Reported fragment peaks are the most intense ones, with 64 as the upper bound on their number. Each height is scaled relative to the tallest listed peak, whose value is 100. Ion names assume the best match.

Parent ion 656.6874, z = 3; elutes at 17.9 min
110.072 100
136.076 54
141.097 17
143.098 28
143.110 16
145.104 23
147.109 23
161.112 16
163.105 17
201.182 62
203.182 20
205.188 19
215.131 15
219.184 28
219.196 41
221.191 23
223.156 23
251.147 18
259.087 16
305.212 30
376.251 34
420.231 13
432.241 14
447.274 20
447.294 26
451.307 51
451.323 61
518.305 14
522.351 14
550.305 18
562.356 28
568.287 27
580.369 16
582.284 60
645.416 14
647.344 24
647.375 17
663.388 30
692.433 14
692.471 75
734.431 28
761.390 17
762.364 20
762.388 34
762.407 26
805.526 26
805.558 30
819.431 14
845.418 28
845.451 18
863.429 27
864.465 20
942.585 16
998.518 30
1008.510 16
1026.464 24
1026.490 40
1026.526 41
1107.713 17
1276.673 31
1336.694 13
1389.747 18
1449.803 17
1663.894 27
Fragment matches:
  451.323 y1+ +K[iTRAQ8plex]
  692.471 y3+ +LQ
  805.558 y4+ +I
  942.585 y5+ +H
  761.390 y10++
  376.251 b1+ +[iTRAQ8plex]-A
  447.294 b2+ +A
  518.305 b3+ +A
  647.375 b4+ +E
  762.388 b5+ +D
  863.429 b6+ +T
  1026.490 b7+ +Y
  582.284 b8++ +H
  1276.673 b9+ +I
  1389.747 b10+ +L
  562.356 y2-NH3+
  845.418 b6-H2O+
  1008.510 b7-H2O+
  998.518 a7+
  223.156 int HI-CO
  251.147 int HI
  110.072 imm H
  136.076 imm Y
  305.212 whole tag
ID: [iTRAQ8plex]-AAAEDTYHILQK[iTRAQ8plex] (confidence 0.99)
PTMs: an iTRAQ 8-plex tag on the N-terminus and an iTRAQ 8-plex tag on K12
Chemical formula: C74[13C]14H142N22[15N]2O26
Error: -27.1 ppm
Backbone bonds with an ion: 11 of 11
Observed mass: 1967.040 Da
Residues the ladder does not order: none

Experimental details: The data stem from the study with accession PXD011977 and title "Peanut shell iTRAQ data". The sample derives from Arachis hypogaea. The sample: run type: fraction series; material: shell; extract: high-pH reversed-phase peptide fraction; itraq channels: mixed treatment conditions. enzyme=trypsin. The instrument was TripleTOF 5600.